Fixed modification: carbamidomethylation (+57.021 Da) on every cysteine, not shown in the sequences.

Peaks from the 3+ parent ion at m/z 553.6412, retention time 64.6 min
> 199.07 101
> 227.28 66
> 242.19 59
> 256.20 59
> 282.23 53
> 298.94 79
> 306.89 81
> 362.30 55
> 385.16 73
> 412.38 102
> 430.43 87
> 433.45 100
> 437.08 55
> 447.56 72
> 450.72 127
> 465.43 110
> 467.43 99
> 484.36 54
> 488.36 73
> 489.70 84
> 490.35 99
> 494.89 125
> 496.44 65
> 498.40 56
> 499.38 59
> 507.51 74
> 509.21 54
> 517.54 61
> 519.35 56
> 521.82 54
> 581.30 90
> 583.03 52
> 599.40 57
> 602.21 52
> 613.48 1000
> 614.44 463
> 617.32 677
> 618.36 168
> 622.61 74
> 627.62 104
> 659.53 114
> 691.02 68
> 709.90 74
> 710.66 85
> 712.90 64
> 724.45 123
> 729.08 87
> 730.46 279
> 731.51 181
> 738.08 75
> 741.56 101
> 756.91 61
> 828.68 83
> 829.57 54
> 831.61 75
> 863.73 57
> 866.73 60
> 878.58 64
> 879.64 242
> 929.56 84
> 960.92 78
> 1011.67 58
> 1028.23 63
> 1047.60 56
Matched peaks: 613.48 -> y5 | 741.56 -> y6 +Q | 828.68 -> y7 +S | 929.56 -> y8 +T | 465.43 -> y8++ | 521.82 -> y9++ +L | 738.08 -> y13++ | 433.45 -> b4 | 617.32 -> b6 +AL | 730.46 -> b7 +L | 831.61 -> b8 +T | 498.40 -> y4-H2O | 499.38 -> y4-NH3 | 724.45 -> y6-NH3 | 729.08 -> y13-H2O++ | 599.40 -> b6-H2O | 450.72 -> b9-H2O++ | 627.62 -> b12-H2O++ | 614.44 -> y5 iso1 | 618.36 -> b6 iso1 | 829.57 -> y7 iso1
Sequence: PSFTALLTSQPQIQK
Probability correct: 0.99
Close rivals: none in contention
Chemical formula: C75H123N19O23
Calculated monoisotopic mass: 1657.9039 Da
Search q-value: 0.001
Specificity: one end was not made by the enzyme
Order taken from the database: P1-S2, F3-T4, A5-L6, P11-K15

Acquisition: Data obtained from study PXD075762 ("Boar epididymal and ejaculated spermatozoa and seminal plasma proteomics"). organism=Sus scrofa domesticus. Conditions of this sample: strain: Pietrain; material: epididymal spermatozoa; health: mature fertile; fraction: gel band 14; extract: SDS extraction, SDS-PAGE in-gel tryptic digest. Protease used: trypsin. The spectra come from LTQ Orbitrap Velos, and fragmentation was by CID. The fragment scans are low resolution (about ±0.5 m/z).